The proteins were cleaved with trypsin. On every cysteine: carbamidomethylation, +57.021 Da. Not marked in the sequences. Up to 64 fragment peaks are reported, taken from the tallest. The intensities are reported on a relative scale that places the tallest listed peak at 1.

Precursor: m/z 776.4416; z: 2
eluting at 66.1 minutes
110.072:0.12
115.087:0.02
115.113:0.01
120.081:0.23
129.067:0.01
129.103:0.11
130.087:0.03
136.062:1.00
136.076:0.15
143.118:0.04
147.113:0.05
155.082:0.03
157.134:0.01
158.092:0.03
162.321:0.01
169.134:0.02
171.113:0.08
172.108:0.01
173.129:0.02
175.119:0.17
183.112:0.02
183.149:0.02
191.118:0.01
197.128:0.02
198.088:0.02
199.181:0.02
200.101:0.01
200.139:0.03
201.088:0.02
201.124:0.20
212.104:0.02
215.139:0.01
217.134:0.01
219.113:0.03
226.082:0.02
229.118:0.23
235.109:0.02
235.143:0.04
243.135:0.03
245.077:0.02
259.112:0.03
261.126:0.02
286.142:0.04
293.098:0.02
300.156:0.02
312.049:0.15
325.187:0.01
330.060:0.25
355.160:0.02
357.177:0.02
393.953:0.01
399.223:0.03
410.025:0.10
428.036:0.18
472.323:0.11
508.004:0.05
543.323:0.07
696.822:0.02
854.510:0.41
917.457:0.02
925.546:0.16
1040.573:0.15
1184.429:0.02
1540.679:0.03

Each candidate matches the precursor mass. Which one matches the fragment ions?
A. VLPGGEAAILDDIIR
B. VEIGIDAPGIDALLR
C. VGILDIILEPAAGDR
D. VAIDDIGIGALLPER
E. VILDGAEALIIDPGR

Answer: B

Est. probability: 98%
Explained peaks: 158.092 (y1-NH3), 175.119 (y1), 201.124 (a2), 229.118 (b2), 286.142 (int(GID)), 300.156 (int(EIG)), 357.177 (int(GIDA)), 399.223 (b4), 472.323 (y4), 854.510 (y8), 925.546 (y9), 1040.573 (y10)